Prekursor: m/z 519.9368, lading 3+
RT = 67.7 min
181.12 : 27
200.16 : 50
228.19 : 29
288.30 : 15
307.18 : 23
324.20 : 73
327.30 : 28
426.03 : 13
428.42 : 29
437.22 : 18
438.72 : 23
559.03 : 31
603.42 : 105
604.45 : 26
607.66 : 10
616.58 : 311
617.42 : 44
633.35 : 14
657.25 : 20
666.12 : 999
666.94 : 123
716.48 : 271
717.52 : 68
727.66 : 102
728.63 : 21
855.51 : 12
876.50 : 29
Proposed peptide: NLVDNNRVDTEIR
Reliability: fairly high, 90%
Lower-ranked matches: nothing close
Calculated monoisotopic mass: 1556.7907 Da; Precursor mass error: -1.4 ppm; Share of listed intensity explained: 59%; Backbone bonds with an ion: 5 of 12; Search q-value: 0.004; Source protein: Polyketide cyclase (Bd3652, Q6MHA0); Position in protein: 97-109; Organism: Bdellovibrio bacteriovorus; Order taken from the database: N1-L2, N5-V8, D9-E11, I12-R13
Fragment matches: 288.30 [y_2]; 633.35 [y_5]; 559.03 [y_9 2+]; 616.58 [y_10 2+]; 666.12 [y_11 2+]; 228.19 [b_2]; 327.30 [b_3]; 200.16 [a_2]

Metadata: Experimental condition: organism: Bdellovibrio bacteriovorus; material: cells; extract: sucrose gradient top fraction (soluble cytosolic proteins); method: LTQ Orbitrap Velos, CID, 120 min stepped gradient. Protein cleavage by trypsin. Peptides were fragmented with CID. Fragment masses are of low resolution, good to about 0.5 m/z.